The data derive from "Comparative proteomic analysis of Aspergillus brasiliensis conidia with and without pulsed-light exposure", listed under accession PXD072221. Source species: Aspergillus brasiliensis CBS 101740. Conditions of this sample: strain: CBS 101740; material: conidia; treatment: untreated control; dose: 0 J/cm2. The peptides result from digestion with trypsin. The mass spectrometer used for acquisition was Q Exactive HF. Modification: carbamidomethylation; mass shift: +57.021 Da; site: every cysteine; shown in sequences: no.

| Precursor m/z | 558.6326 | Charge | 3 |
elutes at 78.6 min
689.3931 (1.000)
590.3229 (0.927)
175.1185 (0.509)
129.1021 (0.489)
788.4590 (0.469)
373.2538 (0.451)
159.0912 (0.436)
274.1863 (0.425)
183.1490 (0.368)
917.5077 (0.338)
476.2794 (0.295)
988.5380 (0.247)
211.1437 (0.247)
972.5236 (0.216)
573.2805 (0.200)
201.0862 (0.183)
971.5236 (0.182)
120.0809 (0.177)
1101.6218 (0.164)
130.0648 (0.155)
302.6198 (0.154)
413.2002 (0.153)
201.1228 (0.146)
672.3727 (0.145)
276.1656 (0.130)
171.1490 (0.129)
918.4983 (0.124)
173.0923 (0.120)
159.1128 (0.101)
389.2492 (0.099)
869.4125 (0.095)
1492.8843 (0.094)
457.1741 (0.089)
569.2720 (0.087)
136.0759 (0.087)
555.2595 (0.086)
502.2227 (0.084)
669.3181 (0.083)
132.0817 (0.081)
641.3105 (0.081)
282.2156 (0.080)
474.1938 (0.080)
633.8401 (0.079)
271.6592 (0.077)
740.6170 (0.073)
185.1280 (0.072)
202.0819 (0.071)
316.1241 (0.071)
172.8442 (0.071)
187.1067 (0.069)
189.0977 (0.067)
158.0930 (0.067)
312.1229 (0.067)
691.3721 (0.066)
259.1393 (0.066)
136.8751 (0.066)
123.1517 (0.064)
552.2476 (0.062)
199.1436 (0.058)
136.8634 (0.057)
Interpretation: VSGGNSALAEVVNSLTR, confident, 99%
Modified residues: none | Share of listed intensity explained: 50% | Bonds covered: 12 of 16 | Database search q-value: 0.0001 | Source protein: Nephrocystin 3-like N-terminal domain-containing protein (ASPBRDRAFT_211648, A0A1L9U3L0) | Organism: Aspergillus brasiliensis | Observed mass: 1672.876 Da | Order not fixed by the main ion series: V1-S2, G3-S6
Assignments: 175.1185 is y1; 276.1656 is y2; 389.2492 is y3; 476.2794 is y4; 590.3229 is y5; 689.3931 is y6; 788.4590 is y7; 917.5077 is y8; 988.5380 is y9; 1101.6218 is y10; 187.1067 is b2; 502.2227 is b6; 158.0930 is y1-NH3; 259.1393 is y2-NH3; 669.3181 is b8-NH3; 159.1128 is a2; 171.1490 is VV-CO internal; 173.0923 is AE-CO internal; 185.1280 is AL internal; 199.1436 is VV internal; 201.0862 is AE internal; 201.1228 is SL internal; 202.0819 is NS internal; 316.1241 is SGGN internal